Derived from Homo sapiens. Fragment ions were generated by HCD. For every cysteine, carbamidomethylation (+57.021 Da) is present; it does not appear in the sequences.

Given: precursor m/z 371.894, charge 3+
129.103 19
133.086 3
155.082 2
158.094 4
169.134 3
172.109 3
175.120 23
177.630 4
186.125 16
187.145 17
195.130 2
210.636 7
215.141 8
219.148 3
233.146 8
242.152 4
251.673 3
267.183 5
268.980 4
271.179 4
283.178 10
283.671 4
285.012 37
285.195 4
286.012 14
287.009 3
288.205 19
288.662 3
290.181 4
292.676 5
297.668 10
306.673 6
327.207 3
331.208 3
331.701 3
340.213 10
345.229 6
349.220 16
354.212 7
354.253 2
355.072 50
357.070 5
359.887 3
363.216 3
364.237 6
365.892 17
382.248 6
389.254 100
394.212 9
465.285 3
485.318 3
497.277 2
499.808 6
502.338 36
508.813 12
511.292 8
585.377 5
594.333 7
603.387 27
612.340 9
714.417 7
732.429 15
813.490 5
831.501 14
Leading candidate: PGKVETLTIR (high, 99%)
Theoretical neutral mass: 1112.6554 Da
Bonds covered: 9 of 9
Protein: Toll-like receptor 2 (TLR2, O60603)
Organism: Homo sapiens
Measured neutral mass: 1112.660 Da
Interpreted peaks: 389.254 is y3; 502.338 is y4; 603.387 is y5; 175.120 is y1; 288.205 is y2; 365.892 is precursor-18^3; 187.145 is int(TL-28); 186.125 is y3-18^2; 732.429 is y6; 831.501 is y7; 508.813 is y9^2; 283.178 is b3; 297.668 is b6-18^2; 612.340 is b6; 215.141 is int(TL); 511.292 is b5; 714.417 is y6-18; 354.212 is b7-18^2; 594.333 is b6-18; 382.248 is b4; 306.673 is b6^2; 499.808 is y9-18^2; 364.237 is b4-18; 813.490 is y7-18; 585.377 is y5-18; 285.195 is int(GKV); 158.094 is y1-17; 271.179 is y2-17; 133.086 is b3-18^2; 251.673 is y4^2; 363.216 is b7^2; 354.253 is a4; 195.130 is y3^2; 155.082 is b2